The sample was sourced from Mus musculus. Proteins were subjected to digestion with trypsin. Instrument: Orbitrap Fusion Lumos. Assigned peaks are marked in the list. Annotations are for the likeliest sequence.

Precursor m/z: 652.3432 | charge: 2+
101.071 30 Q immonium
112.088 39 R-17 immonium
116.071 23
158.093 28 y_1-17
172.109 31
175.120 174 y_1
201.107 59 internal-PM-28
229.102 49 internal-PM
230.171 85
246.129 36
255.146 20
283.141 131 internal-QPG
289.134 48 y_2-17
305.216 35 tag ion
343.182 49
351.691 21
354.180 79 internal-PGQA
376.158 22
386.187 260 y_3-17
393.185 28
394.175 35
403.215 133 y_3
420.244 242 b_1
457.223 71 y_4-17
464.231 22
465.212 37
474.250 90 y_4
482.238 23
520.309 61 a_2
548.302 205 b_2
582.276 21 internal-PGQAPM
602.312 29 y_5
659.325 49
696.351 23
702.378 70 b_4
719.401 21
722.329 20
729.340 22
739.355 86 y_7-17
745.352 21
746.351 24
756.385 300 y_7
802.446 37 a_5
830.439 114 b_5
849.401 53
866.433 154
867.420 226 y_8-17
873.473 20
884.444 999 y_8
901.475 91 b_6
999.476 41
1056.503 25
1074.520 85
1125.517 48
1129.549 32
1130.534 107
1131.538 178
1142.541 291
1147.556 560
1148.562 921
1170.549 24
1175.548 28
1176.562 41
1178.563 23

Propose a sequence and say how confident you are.
[TMTpro]-DQPGQAPMR (0.99)